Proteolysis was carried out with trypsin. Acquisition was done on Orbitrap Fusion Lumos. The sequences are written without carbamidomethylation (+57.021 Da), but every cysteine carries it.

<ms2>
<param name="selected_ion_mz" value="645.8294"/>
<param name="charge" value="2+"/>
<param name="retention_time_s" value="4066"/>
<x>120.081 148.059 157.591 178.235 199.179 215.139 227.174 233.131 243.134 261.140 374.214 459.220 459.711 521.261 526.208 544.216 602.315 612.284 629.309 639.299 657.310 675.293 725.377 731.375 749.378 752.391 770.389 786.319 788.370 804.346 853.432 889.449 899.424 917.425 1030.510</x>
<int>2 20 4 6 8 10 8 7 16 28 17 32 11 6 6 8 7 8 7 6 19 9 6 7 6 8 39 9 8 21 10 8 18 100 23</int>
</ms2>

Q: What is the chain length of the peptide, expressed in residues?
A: Residue count: 11.

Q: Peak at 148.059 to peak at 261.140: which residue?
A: Gap of 113.081 observed, consistent with residue mass 113.084 for leucine or isoleucine (L/I).

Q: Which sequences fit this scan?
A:
* LEGEDLIM[+15.9949]IIE (0.99)

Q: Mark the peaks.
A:
b8+ 917.425
b7+ 770.389
y2+ 261.140
b9+ 1030.510
y1+ 148.059
b6+ 657.310
b8-H2O+ 899.424
b2+ 243.134
a2+ 215.139
b7-H2O+ 752.391
internal LI 227.174
b5+ 544.216
internal LI-CO 199.179
a6+ 629.309
b5-H2O+ 526.208
y4+ 521.261
b6-H2O+ 639.299

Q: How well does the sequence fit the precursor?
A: Using the theoretical m/z of 645.8285, one obtains an error of +1.4 ppm.